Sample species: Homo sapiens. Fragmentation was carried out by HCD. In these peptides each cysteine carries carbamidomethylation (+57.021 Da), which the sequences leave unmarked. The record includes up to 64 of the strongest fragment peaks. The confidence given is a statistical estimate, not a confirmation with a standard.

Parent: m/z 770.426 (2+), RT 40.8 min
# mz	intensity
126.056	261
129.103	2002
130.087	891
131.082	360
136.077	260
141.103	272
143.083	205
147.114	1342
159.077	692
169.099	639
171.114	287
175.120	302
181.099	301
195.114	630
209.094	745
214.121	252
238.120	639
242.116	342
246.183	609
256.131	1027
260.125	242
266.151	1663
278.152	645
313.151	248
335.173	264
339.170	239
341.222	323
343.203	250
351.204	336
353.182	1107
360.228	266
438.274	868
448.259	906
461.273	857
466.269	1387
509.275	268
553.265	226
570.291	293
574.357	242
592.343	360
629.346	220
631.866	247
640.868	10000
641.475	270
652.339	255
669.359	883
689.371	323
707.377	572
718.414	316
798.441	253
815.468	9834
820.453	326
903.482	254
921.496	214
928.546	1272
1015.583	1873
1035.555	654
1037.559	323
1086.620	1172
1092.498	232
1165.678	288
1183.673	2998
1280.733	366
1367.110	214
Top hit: SATPPASLPGSLTNVK
Confidence: 0.99
Mods: none | Backbone bonds with an ion: 13 of 15 | Observed mass: 1538.837 Da | Residues whose order the peaks leave open: S1-A2, G10-S11
Peaks accounted for: 129.103 y1-H2O, 130.087 y1-NH3, 131.082 a2, 141.103 internal-PA-CO, 147.114 y1, 159.077 b2, 169.099 internal-PA, 195.114 internal-PP, 214.121 internal-NV, 238.120 internal-PAS-H2O, 242.116 b3-H2O, 246.183 y2, 256.131 internal-PAS, 260.125 b3, 266.151 internal-PPA, 339.170 b4-H2O, 343.203 y3-NH3, 353.182 internal-PPAS, 360.228 y3, 461.273 y4, 466.269 internal-PPASL, 570.291 internal-PGSLTN, 574.357 y5, 592.343 y12++, 631.866 y13-H2O++, 640.868 y13++, 707.377 b8-H2O, 718.414 y7, 798.441 y8-NH3, 815.468 y8, 928.546 y9, 1015.583 y10, 1086.620 y11, 1183.673 y12, 1280.733 y13